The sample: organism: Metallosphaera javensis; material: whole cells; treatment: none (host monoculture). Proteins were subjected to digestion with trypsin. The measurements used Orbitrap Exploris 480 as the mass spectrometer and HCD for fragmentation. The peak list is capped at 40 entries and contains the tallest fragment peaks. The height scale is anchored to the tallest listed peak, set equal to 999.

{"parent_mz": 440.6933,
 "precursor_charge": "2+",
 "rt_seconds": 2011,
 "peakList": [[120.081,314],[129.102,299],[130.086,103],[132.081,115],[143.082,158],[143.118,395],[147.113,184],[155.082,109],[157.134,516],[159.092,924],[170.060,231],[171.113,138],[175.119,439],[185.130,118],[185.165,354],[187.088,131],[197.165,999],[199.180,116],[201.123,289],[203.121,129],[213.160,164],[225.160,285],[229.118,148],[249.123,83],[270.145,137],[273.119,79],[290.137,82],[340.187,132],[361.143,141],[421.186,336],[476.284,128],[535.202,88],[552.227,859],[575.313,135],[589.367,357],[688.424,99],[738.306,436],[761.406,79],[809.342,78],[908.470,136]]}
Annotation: {"175.119": "y1 +R", "421.186": "y3 +MD", "552.227": "y4 +M", "738.306": "y5 +W", "809.342": "y6 +A", "143.082": "b2 +AA", "273.119": "y2-NH3", "535.202": "y4-NH3", "361.143": "y5-NH3^2+", "159.092": "W immonium"}
Suggested sequence: AAWMMDR, probability 0.99
Chemical formula: C37H57N11O10S2
Monoisotopic mass: 879.3731 Da
Mass error: -1.2 ppm
Explained intensity: 35%
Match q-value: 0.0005
Stretches of unproven order: M5-D6